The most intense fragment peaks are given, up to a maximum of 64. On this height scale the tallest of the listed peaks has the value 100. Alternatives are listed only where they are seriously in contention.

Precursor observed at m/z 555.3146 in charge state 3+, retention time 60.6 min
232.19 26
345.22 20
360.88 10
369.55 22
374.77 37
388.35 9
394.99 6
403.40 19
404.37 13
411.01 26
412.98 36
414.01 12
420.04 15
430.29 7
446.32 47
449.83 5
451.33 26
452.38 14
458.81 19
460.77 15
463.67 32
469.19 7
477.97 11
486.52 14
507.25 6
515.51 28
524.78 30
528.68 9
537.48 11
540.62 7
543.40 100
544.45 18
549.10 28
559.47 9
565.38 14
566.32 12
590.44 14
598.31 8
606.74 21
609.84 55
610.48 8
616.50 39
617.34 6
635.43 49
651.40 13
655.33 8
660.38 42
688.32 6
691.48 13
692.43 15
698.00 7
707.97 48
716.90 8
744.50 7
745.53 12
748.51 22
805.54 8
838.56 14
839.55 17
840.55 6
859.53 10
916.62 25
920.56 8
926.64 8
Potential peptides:
  (tmtpro)-TTQIGDQGLTIGR: 0.50
  (tmtpro)-TTQIGDQGLTLGR: 0.50
Mass alone cannot separate the I and L versions.
Measured neutral mass: 1662.922 Da
Peak assignments (first sequence): 232.19 is y2 | 345.22 is y3 | 374.77 is b4++ | 430.29 is y8++ | 446.32 is y4 | 449.83 is y9-H2O++ | 458.81 is y9++ | 460.77 is b6++ | 507.25 is b2 | 515.51 is y10++ | 524.78 is b7++ | 559.47 is y5 | 609.84 is b9++ | 616.50 is y6 | 635.43 is b3 | 651.40 is b10-H2O++ | 660.38 is b10++ | 707.97 is b11-H2O++ | 716.90 is b11++ | 744.50 is y7 | 745.53 is b12++ | 748.51 is b4 | 805.54 is b5 | 859.53 is y8 | 916.62 is y9 | 920.56 is b6

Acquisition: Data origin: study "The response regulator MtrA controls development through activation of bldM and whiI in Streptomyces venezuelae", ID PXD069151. Material from Streptomyces venezuelae was analysed. The sample: strain: NRRL B-65442; material: mycelium from agar colonies; time: 5 days; mixed channels: wild type and mtrA deletion, each on MYM agar and R2YE agar; genome: NZ_CP018074.1. The proteins had been digested by trypsin. Fragment spectra were generated by CID and measured on Orbitrap Eclipse. The fragment scans are low resolution (about ±0.5 m/z).